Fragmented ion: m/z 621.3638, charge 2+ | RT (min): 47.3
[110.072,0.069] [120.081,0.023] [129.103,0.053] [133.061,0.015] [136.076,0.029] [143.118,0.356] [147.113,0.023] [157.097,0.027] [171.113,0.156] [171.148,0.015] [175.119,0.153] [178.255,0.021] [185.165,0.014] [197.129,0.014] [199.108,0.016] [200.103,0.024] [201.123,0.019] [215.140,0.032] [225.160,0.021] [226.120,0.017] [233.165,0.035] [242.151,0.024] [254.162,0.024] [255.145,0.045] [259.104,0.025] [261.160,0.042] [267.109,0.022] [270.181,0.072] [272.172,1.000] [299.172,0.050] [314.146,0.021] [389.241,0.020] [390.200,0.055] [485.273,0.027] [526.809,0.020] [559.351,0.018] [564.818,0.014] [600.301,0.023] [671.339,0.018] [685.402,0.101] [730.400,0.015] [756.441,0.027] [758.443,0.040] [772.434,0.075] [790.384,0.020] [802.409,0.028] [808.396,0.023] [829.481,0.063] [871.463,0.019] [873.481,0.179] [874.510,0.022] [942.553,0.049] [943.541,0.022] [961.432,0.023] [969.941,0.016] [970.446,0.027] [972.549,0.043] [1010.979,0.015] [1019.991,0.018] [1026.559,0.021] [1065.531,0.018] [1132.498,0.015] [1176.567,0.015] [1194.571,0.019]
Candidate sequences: {"VGLVTSPTGAALR": 0.99}
Modified residues: none; Molecular formula: C54H96N16O17; Monoisotopic mass: 1240.7139 Da; Precursor mass error: -0.7 ppm; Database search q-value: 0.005
Labelled peaks: y9 at 873.48; y1 at 175.12; y7 at 685.40; y8 at 772.43; b3 at 270.18; a2 at 129.10; y10 at 972.55; b2 at 157.10
Likely co-fragmented peptide: VAQLAAQAVLEK, charge 2, m/z 620.87; its peaks: y1 at 147.11; b2 at 171.11; b3 at 299.17; y3 at 389.24; y7 at 758.44; y8 at 829.48

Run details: Taxonomy: Moorella thermoacetica ATCC 39073. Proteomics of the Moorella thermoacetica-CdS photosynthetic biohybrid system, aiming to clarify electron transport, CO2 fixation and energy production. The sample: strain: ATCC 39073. The protease here was trypsin. Tandem mass spectra were obtained on Orbitrap Fusion Lumos by means of HCD fragmentation.